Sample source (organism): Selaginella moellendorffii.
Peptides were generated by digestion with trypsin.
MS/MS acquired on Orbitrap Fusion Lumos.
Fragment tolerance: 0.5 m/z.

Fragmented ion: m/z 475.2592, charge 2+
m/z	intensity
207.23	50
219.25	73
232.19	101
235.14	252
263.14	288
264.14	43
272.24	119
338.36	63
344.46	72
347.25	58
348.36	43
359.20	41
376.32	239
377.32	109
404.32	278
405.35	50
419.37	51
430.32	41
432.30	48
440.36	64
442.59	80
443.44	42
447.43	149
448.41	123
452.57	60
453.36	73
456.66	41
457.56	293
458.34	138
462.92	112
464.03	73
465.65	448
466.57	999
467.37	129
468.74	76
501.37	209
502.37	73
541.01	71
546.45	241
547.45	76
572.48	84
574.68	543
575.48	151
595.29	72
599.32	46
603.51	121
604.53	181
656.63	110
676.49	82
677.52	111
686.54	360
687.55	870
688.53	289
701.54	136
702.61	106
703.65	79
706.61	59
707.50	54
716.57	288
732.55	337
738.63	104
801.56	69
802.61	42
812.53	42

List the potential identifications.
1. YVIVAGDGR | 95%

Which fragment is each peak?
y2 at 232.19; y3 at 347.25; y4 at 404.32; y7 at 687.55; y7++ at 344.46; b2 at 263.14; b3 at 376.32; b5 at 546.45; b6 at 603.51; a4 at 447.43; prec-H2O++ at 466.57; y4 M+1 at 405.35; b5 M+1 at 547.45; y7 M+1 at 688.53

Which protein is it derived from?
CBM20 domain-containing protein (SELMODRAFT_99378, D8RQ33), residues 67 to 75; the same sequence is also encoded elsewhere (other genes: 1).

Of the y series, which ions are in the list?
y2, y3, y4 and y7.

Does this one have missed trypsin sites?
None.

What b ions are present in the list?
b2, b3, b5 and b6.